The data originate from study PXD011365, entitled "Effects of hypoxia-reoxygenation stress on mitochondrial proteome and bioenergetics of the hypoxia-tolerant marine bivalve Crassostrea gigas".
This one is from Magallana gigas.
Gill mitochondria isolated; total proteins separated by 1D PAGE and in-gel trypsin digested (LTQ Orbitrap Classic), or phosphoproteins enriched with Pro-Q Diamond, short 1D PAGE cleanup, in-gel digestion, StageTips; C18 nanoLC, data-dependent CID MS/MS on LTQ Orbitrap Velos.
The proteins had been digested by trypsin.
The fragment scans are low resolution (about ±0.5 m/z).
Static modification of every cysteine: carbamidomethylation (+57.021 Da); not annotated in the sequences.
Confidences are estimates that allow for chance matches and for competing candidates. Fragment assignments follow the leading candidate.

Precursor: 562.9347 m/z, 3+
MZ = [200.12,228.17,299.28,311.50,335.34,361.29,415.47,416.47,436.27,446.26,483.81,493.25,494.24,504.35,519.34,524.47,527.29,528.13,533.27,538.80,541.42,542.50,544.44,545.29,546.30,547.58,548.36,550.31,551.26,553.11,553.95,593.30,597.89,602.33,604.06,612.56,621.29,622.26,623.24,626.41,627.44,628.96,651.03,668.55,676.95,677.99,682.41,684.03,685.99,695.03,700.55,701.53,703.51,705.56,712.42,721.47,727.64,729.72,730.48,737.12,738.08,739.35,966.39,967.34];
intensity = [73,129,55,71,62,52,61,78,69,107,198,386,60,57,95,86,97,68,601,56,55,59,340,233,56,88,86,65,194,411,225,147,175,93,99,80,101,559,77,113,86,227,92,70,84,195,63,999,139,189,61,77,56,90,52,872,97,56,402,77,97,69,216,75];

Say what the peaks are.
y3 436.27 | y4 493.25 | y5 622.26 | y6 721.47 | y6^2 361.29 | y9^2 504.35 | y11^2 621.29 | y12^2 695.03 | y13^2 730.48 | b2 228.17 | b3 299.28 | b4 446.26 | b5 593.30 | b9 966.39 | b9^2 483.81 | b10^2 533.27 | b11^2 597.89 | b12^2 626.41 | b13^2 676.95 | y10-18^2 538.80 | y12-18^2 685.99 | b10-18^2 524.47 | a2 200.12 | y4 isotope 494.24 | y5 isotope 623.24 | b9 isotope 967.34

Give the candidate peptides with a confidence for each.
#1 NIAFFSTNAVEGTCR (confident, 99%)

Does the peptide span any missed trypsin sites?
The peptide contains none.